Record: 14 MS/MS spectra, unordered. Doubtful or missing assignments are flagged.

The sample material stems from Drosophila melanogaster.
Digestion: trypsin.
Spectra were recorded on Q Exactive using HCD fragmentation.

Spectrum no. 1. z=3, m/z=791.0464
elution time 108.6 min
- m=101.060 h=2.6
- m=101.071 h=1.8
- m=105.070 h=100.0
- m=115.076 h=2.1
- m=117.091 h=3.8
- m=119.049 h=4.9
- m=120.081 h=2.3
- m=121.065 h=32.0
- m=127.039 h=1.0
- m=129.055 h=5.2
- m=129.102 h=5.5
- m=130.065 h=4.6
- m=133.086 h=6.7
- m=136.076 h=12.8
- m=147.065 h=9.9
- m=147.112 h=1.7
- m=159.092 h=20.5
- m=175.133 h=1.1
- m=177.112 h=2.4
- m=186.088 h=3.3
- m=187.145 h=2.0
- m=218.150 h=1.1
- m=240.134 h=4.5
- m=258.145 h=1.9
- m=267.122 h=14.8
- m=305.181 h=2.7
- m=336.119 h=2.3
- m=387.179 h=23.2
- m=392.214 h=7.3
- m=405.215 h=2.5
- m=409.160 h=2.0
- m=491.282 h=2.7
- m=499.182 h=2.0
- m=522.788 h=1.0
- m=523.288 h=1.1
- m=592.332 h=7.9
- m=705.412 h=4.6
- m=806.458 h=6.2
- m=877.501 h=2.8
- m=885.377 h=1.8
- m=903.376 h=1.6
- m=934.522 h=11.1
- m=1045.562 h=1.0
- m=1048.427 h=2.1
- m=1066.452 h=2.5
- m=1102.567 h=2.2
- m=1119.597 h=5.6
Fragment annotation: nothing assigned
Best hit: unidentified
Measured neutral mass: 2370.117 Da

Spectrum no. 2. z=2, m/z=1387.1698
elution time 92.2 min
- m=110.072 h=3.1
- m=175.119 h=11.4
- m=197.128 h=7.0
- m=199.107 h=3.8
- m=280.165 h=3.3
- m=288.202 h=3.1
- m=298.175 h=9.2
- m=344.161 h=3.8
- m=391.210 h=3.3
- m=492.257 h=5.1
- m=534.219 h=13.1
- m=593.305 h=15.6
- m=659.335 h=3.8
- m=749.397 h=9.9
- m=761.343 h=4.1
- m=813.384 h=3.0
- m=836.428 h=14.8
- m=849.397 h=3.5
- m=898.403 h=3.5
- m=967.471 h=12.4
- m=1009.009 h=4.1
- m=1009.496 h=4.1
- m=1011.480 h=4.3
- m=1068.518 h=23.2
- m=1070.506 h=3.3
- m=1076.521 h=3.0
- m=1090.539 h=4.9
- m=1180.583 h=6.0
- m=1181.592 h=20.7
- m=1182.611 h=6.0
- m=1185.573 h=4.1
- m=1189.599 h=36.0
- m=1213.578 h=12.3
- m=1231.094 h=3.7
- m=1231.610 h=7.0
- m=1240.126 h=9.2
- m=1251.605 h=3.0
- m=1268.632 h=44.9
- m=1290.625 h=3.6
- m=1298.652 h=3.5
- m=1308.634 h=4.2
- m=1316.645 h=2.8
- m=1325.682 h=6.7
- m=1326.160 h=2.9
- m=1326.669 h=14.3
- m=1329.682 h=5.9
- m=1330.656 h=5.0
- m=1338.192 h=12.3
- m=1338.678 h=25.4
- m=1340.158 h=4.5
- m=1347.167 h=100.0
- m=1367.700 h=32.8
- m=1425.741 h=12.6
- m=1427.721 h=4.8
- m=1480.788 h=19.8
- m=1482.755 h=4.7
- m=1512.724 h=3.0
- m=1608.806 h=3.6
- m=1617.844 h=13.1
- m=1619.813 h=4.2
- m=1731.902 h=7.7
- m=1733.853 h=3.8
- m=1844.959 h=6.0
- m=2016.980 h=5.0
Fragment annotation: nothing assigned
Best hit: no confident match
Measured neutral mass: 2772.325 Da

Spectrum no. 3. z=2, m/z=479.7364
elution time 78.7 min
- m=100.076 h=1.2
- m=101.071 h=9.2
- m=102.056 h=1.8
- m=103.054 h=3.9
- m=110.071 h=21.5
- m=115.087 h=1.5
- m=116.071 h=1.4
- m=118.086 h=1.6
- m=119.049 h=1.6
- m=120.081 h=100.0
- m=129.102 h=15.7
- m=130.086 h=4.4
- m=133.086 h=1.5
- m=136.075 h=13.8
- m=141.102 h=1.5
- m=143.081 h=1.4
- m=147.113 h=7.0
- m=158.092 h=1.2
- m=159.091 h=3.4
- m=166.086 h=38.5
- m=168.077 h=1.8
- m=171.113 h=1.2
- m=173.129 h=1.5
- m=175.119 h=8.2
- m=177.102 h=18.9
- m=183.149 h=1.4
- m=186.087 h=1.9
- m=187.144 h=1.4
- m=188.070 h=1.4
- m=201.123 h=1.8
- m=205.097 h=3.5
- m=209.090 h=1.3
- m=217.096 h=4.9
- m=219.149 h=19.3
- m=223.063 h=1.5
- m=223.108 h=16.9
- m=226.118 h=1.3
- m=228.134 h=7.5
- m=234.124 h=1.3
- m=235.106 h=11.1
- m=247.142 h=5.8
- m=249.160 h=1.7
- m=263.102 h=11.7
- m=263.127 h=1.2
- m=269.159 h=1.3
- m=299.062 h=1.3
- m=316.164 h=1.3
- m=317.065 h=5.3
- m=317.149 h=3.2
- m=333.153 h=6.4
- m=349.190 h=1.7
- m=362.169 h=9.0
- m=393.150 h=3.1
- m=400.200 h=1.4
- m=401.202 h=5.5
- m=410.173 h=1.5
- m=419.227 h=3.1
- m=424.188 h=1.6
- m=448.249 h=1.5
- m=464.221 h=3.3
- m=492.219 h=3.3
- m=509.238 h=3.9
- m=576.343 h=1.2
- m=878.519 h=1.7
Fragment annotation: nothing assigned
Best hit: not identified
Measured neutral mass: 957.458 Da

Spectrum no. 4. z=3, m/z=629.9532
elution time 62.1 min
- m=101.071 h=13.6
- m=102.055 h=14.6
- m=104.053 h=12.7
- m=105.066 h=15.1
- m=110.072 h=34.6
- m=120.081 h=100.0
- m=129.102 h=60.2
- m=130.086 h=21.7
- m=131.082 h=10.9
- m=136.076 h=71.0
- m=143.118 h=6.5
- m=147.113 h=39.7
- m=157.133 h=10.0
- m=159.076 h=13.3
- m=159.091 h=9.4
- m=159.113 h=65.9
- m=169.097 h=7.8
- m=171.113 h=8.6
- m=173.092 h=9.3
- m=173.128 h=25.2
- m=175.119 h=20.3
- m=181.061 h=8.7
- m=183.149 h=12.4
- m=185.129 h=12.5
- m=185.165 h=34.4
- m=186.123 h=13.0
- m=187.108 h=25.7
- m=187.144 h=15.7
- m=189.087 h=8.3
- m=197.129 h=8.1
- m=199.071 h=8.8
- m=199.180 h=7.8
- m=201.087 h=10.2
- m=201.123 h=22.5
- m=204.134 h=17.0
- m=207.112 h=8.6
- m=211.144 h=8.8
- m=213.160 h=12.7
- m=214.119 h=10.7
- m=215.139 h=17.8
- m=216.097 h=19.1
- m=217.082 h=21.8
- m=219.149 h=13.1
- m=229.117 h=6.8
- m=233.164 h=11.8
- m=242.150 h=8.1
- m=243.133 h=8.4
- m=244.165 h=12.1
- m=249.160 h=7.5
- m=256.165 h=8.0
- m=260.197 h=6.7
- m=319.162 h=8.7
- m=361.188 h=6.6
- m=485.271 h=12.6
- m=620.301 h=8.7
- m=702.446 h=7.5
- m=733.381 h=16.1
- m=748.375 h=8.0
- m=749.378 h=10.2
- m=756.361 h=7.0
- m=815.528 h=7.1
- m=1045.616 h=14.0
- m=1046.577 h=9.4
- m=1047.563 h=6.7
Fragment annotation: nothing assigned
Best hit: no peptide assigned
Measured neutral mass: 1886.838 Da

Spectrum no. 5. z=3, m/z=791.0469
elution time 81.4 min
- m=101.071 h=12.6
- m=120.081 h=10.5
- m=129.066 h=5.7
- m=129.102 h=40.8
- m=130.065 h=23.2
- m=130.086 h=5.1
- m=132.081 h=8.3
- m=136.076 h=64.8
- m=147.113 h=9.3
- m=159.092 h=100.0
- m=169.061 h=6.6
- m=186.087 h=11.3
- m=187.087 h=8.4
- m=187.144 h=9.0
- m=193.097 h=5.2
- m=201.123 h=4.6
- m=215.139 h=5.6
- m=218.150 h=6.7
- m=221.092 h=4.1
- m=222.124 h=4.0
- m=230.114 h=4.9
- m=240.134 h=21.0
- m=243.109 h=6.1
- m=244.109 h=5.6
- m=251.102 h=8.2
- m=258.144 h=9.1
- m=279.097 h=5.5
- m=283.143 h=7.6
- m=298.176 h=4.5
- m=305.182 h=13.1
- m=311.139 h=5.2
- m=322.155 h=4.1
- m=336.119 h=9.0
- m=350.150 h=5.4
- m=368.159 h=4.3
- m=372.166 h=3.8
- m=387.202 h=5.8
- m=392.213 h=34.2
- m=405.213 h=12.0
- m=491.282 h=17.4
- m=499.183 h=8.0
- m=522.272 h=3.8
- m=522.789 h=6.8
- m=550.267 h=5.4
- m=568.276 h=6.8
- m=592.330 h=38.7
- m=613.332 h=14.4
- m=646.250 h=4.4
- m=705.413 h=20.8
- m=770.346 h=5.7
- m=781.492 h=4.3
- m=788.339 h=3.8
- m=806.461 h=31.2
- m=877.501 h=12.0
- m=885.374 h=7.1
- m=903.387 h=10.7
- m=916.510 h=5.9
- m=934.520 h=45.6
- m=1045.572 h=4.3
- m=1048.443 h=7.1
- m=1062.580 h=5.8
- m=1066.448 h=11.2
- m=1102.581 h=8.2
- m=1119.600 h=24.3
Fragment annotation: nothing assigned
Best hit: not identified
Measured neutral mass: 2370.119 Da

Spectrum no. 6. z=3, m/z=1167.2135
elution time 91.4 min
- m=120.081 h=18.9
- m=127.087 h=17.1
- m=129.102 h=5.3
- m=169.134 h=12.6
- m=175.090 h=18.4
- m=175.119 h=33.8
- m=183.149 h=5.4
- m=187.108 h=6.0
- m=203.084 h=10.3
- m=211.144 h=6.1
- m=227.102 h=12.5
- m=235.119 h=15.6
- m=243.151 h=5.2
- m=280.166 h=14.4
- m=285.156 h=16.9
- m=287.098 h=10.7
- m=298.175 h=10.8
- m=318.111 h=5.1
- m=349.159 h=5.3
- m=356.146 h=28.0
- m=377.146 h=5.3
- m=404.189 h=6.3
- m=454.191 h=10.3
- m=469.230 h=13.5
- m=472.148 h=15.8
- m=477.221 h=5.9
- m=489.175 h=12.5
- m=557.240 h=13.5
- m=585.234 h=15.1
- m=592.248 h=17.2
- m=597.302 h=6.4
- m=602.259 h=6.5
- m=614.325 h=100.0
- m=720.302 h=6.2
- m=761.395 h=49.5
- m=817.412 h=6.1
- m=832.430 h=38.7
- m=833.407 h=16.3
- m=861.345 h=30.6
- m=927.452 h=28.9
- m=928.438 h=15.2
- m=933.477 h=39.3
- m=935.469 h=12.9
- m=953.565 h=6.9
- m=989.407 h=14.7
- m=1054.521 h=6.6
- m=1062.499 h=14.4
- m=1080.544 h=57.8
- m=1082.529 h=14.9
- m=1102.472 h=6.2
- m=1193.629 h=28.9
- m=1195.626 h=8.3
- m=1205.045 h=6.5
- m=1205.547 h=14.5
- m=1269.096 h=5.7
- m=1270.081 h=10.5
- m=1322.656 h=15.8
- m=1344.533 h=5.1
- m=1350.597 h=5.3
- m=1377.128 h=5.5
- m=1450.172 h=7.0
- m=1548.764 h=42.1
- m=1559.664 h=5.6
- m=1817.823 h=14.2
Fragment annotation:
- 120.081: immonium F
- 175.090: a2
- 175.119: y1
- 183.149: int PI-CO
- 203.084: b2
- 211.144: int PI
- 227.102: int PE
- 235.119: int PH
- 285.156: int NGL
- 287.098: int DNG
- 318.111: b3
- 349.159: int PHN
- 356.146: int PEE
- 404.189: y3
- 469.230: int PEEI
- 472.148: b5-NH3
- 477.221: int PHNAG
- 489.175: b5
- 585.234: b6-NH3
- 592.248: int PHNAGD
- 597.302: y5-NH3
- 602.259: b6
- 614.325: y5
- 761.395: y6
- 832.430: y7
- 933.477: y8
- 1080.544: y9
- 1193.629: y10
- 1205.045: y22 2+
- 1205.547: y22 2+ iso1
- 1269.096: y24 2+
- 1548.764: y13
Best hit: AMDNGLFTLGAPHNAGDGPDPEEIFTAFPINDR [99%]
Elemental formula: C154H227N41O51S
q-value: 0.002
From protein: Protein FRG1 homolog (FRG1, Q9VWA8)
Species: Drosophila melanogaster
Measured neutral mass: 3498.619 Da
Order not fixed by the main ion series: A1-M2, N4-G5, F7-L9, G10-A11, P12-D20, P21-E23, P29-I30, N31-D32

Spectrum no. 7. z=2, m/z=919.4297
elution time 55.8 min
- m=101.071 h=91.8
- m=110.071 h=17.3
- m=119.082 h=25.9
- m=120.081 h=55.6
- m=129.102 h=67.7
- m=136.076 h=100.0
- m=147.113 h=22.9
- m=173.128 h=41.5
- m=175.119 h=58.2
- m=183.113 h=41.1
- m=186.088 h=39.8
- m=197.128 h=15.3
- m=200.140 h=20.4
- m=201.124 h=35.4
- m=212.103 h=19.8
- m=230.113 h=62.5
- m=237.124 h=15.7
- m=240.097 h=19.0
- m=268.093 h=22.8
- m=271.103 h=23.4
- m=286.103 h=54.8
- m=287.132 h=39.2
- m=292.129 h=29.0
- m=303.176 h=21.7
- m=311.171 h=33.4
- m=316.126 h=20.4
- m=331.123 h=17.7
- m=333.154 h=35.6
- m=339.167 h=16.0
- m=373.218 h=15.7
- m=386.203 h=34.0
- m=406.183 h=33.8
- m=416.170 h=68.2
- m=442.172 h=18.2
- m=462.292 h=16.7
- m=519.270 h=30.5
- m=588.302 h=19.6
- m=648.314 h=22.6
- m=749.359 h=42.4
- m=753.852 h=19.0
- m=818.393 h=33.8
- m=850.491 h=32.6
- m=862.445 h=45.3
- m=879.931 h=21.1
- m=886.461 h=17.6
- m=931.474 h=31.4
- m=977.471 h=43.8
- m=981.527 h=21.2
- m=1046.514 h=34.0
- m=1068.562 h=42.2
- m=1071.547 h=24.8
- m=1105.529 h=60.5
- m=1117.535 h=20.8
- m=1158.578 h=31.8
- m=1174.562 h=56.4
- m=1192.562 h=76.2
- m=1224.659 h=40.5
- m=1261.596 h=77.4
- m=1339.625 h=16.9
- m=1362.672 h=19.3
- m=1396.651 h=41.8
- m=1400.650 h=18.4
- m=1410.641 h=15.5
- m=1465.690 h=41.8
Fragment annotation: nothing assigned
Best hit: unidentified
Measured neutral mass: 1836.845 Da

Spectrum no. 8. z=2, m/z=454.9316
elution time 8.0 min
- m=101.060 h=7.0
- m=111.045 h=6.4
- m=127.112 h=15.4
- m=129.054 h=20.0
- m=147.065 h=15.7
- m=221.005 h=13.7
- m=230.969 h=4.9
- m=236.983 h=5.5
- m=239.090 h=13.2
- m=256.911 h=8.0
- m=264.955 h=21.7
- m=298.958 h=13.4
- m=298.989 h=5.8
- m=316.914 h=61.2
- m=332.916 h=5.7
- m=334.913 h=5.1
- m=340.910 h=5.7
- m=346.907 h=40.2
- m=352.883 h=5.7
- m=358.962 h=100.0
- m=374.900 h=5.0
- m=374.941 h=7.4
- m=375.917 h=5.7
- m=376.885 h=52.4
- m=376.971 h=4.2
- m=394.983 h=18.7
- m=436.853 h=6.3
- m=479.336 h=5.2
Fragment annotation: nothing assigned
Best hit: not identified
Measured neutral mass: 907.849 Da

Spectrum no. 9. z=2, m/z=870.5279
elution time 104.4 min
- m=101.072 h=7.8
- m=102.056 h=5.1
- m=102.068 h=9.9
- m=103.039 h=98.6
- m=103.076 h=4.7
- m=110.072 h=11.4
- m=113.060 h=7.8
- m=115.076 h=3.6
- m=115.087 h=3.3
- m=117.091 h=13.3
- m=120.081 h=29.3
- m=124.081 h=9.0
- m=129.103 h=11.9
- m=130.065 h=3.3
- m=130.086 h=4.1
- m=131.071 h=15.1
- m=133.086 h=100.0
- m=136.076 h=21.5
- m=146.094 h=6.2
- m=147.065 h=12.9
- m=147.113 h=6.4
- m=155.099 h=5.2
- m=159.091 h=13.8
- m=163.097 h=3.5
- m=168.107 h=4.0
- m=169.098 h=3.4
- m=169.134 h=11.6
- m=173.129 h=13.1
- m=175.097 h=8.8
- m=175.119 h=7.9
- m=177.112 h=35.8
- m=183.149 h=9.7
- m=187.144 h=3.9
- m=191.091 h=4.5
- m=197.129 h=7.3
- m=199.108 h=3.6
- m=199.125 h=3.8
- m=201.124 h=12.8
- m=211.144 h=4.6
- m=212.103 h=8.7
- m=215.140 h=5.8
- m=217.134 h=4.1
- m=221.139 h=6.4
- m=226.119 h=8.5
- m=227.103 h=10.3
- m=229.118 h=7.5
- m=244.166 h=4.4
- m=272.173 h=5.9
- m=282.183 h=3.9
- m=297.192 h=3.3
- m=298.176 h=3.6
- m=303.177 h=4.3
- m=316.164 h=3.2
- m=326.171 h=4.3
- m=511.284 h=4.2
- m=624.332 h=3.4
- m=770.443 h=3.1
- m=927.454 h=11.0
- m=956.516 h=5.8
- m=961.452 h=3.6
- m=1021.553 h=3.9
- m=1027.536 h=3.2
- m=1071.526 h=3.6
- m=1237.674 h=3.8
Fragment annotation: nothing assigned
Best hit: no confident match
Measured neutral mass: 1739.041 Da

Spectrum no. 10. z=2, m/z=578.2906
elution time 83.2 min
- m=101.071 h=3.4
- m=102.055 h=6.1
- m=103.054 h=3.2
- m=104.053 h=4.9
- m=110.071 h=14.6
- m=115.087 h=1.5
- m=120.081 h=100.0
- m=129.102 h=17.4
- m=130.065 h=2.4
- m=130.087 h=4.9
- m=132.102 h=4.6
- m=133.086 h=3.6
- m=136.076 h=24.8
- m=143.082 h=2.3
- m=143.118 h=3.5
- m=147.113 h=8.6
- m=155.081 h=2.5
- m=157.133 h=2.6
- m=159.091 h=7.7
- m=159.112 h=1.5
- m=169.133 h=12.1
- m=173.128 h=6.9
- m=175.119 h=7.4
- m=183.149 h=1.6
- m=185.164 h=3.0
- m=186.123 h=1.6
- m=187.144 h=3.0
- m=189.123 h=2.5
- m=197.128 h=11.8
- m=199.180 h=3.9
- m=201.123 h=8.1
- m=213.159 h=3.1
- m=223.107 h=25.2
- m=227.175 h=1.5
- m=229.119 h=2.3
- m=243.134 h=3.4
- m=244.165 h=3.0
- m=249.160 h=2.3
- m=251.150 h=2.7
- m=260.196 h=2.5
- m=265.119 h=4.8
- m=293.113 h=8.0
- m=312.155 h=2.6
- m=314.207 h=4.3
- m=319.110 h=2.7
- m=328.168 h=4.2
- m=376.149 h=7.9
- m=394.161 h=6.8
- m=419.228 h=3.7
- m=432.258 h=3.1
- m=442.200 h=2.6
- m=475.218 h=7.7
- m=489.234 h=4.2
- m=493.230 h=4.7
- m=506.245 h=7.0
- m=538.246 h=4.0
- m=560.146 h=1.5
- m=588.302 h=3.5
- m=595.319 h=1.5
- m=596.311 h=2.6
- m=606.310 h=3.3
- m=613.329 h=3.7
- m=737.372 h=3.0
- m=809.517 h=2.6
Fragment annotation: nothing assigned
Best hit: no peptide assigned
Measured neutral mass: 1154.567 Da

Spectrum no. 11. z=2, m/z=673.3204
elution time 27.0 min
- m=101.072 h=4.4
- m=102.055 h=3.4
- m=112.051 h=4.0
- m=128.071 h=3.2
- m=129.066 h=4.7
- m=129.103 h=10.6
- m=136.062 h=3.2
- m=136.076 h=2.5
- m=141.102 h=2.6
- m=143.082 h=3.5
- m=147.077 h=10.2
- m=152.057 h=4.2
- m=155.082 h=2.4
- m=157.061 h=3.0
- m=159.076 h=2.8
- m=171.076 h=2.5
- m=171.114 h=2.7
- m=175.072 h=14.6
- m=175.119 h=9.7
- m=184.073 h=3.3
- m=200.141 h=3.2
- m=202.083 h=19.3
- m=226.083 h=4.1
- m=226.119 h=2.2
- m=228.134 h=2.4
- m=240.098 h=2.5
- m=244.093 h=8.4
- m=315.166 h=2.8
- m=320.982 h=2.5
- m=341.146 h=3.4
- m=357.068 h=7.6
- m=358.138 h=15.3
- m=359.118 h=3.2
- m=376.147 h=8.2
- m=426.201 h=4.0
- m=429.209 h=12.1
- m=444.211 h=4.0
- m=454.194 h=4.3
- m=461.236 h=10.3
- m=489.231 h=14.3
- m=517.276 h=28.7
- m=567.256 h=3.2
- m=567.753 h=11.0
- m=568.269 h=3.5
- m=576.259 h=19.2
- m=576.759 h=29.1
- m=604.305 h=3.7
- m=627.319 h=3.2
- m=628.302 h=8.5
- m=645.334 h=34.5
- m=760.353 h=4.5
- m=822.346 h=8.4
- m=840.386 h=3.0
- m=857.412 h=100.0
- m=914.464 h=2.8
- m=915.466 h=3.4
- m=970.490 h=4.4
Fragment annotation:
- 101.072: immonium Q
- 147.077: a2
- 157.061: b2-H2O
- 175.072: b2
- 175.119: y1
- 184.073: int SN-H2O
- 200.141: int NL-CO
- 202.083: int SN
- 226.119: int QP
- 228.134: int NL
- 244.093: b3-H2O
- 315.166: int SNL
- 341.146: int PDQ
- 358.138: b4-H2O
- 359.118: b4-NH3
- 376.147: b4
- 429.209: y8 2+
- 461.236: a5
- 489.231: b5
- 517.276: y5
- 568.269: b6-H2O
- 627.319: y6-H2O
- 628.302: y6-NH3
- 645.334: y6
- 760.353: y7
- 840.386: y8-NH3
- 857.412: y8
- 970.490: y9
Best hit: SSSNLPDQPTSGR [99%]
Elemental formula: C53H88N18O23
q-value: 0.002
From protein: Follistatin, isoform A (Fs, Q86NV3)
Species: Drosophila melanogaster
Measured neutral mass: 1344.626 Da
Order not fixed by the main ion series: S3-N4, P9-G12

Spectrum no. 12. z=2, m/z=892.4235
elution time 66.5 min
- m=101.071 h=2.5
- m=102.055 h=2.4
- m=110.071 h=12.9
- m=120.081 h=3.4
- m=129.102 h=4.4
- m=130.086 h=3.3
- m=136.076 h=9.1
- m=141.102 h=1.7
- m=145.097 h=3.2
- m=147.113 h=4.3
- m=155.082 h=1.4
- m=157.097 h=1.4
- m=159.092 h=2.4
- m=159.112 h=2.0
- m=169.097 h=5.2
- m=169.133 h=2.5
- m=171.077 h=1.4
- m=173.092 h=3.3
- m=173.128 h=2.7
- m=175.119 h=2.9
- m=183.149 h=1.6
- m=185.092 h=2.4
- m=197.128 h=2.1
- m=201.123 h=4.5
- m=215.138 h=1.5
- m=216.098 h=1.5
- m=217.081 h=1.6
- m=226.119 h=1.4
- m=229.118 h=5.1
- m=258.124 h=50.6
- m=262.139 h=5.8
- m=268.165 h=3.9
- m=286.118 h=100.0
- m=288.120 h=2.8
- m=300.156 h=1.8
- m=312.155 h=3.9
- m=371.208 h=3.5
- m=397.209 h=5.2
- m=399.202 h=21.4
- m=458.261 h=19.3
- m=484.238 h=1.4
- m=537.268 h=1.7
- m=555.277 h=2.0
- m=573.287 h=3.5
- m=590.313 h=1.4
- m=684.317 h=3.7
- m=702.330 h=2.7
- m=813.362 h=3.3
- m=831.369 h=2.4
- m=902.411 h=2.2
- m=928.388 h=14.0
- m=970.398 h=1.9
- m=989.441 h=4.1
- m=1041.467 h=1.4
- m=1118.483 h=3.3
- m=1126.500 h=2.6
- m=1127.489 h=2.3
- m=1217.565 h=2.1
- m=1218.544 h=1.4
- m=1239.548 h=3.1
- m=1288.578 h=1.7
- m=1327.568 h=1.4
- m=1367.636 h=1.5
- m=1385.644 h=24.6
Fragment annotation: nothing assigned
Best hit: unidentified
Measured neutral mass: 1782.832 Da

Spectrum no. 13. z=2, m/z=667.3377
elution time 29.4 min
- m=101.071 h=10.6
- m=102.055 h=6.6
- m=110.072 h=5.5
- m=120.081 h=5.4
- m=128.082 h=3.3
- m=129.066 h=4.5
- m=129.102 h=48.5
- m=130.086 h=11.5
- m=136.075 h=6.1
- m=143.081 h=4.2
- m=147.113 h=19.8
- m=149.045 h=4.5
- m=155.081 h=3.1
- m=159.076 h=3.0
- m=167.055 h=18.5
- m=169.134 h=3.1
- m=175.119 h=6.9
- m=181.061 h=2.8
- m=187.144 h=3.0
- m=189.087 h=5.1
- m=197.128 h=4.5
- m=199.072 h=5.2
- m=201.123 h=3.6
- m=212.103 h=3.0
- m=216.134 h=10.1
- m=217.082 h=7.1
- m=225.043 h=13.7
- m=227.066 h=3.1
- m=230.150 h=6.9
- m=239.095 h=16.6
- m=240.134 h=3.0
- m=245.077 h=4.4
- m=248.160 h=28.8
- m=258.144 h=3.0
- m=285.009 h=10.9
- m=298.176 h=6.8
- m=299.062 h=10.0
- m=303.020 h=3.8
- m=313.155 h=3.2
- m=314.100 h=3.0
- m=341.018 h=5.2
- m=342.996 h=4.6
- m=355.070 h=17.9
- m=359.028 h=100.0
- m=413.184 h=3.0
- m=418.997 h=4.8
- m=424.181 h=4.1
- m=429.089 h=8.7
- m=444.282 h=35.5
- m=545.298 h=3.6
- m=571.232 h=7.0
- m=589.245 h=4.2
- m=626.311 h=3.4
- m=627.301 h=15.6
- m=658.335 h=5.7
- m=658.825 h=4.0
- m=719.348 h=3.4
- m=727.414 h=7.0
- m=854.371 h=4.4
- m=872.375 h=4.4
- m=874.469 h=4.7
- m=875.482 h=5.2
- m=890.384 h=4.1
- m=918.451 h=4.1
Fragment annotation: nothing assigned
Best hit: no reliable match
Measured neutral mass: 1332.661 Da

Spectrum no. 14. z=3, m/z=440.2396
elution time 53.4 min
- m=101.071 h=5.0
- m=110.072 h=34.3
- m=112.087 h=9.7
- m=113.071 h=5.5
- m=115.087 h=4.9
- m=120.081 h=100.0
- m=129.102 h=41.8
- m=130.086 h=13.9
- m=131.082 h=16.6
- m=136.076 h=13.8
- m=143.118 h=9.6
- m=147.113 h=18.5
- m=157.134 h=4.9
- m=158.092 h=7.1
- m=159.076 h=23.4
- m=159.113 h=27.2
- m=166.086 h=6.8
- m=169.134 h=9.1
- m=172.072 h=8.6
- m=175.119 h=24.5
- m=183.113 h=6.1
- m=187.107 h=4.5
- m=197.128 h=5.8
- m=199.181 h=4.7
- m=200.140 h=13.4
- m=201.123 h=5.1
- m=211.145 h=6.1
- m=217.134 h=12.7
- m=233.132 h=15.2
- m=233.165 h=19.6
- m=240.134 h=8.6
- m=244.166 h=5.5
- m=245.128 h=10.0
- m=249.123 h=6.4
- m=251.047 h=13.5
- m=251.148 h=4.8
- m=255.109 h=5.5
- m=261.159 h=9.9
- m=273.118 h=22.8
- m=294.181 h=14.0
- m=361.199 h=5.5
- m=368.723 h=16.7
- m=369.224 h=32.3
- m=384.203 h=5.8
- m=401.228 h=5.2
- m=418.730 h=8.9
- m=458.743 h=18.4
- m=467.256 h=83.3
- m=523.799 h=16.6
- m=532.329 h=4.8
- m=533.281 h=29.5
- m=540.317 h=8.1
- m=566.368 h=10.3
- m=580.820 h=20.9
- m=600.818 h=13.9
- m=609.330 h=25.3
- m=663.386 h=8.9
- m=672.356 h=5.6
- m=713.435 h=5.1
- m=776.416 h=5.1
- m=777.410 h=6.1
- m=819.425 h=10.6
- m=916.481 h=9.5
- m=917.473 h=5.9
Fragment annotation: nothing assigned
Best hit: unassigned
Measured neutral mass: 1317.697 Da